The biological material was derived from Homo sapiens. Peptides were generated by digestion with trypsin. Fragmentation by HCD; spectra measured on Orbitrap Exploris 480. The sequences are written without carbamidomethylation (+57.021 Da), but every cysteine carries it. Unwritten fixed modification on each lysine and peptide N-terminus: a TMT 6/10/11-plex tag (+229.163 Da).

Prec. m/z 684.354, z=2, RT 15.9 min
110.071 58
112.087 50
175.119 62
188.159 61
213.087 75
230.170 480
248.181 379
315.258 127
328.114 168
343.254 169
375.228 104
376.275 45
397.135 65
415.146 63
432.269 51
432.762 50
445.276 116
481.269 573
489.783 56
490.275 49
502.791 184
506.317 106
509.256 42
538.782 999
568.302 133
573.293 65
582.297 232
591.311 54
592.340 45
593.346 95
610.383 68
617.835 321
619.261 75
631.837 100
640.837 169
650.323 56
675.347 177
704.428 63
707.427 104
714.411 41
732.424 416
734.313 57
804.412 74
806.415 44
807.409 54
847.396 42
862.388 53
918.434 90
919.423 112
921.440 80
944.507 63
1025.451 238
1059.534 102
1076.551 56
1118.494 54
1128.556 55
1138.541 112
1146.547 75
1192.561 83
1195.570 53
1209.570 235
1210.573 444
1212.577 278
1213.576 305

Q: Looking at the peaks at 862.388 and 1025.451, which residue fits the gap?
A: Peak-to-peak difference 163.063; matches tyrosine (Y), residue mass 163.063.

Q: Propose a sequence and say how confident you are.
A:
1) IYSRPDDSVS, probability 99%

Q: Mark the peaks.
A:
538.782  b_7++
481.269  b_6++
230.170  cleaved tag
732.424  b_4-NH3
1025.451  y_9
582.297  b_8++
675.347  precursor-H2O++
343.254  b_1
328.114  int PDD
315.258  a_1
506.317  b_2
1059.534  b_7-NH3
631.837  b_9++
593.346  b_3
619.261  y_6
213.087  int PD
573.293  b_8-H2O++
415.146  int PDDS
944.507  b_6-NH3
1076.551  b_7
862.388  y_8
112.087  imm(R-NH3)

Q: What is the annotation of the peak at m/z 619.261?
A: The ion at m/z 619.261 is y_6, corresponding to the last 6 residues (PDDSVS), charge 1+.

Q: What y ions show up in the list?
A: y6, y8 and y9.

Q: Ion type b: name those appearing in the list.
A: b1, b2, b3, b6, b7, b8 and b9.